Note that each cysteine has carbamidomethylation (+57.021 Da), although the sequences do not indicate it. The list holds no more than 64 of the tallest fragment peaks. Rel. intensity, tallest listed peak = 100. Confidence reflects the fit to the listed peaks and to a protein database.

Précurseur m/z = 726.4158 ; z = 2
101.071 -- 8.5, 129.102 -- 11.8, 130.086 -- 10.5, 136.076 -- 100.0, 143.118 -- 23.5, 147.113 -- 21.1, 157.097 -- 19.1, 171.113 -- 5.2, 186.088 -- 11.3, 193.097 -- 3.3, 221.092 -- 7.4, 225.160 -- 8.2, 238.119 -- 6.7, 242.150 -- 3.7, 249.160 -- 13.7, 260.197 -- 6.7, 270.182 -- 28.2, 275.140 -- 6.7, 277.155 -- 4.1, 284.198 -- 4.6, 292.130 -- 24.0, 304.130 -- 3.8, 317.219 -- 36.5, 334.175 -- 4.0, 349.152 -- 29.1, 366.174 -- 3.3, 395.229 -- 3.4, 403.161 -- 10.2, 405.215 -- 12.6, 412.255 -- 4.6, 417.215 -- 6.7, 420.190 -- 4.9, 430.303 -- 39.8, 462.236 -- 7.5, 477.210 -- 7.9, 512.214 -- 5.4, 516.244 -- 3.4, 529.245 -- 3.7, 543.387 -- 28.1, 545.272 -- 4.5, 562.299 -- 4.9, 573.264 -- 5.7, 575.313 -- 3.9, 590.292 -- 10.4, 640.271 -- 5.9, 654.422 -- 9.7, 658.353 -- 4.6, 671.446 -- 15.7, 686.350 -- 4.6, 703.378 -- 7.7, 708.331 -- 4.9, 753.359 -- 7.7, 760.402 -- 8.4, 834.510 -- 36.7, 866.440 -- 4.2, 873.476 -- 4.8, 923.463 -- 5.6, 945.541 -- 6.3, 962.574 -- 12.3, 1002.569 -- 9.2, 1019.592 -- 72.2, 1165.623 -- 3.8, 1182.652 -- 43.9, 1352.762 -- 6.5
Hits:
1. VGIYGQYQLLGIK [very high]
PTMs: none; Molecular formula: C69H110N16O18; Intensity explained: 83%; Source protein: Pancreatic adenocarcinoma up-regulated factor (ZG16B, Q96DA0); Location: 129-141; Measured neutral mass: 1450.817 Da; Residues the ladder does not order: none
Matched peaks: imm(Y) (136.076); y9 (1019.592); y10 (1182.652); y4 (430.303); y7 (834.510); y3 (317.219); internal-YGQ (349.152); b3 (270.182); y5 (543.387); internal-QY (292.130); internal-GI-CO (143.118); y1 (147.113); b2 (157.097); y6 (671.446); internal-IY-CO (249.160); internal-YQL (405.215); y8 (962.574); a2 (129.102); internal-GQ (186.088); y1-NH3 (130.086); y6-NH3 (654.422); y9-NH3 (1002.569); imm(Q) (101.071); internal-GQYQ (477.210); internal-IYGQ (462.236); internal-YG (221.092); y2 (260.197); y12 (1352.762); y8-NH3 (945.541); internal-YGQY (512.214); internal-GI (171.113); internal-QYQ (420.190); internal-LLG (284.198); internal-QLLG (412.255); internal-IY (277.155); internal-GIY (334.175); y10-NH3 (1165.623); internal-QL (242.150); internal-YG-CO (193.097)

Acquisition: Species of origin: Homo sapiens. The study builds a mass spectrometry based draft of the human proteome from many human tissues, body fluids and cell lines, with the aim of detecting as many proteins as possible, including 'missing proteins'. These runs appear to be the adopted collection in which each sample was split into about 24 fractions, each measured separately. The spectra were recorded with HCD fragmentation.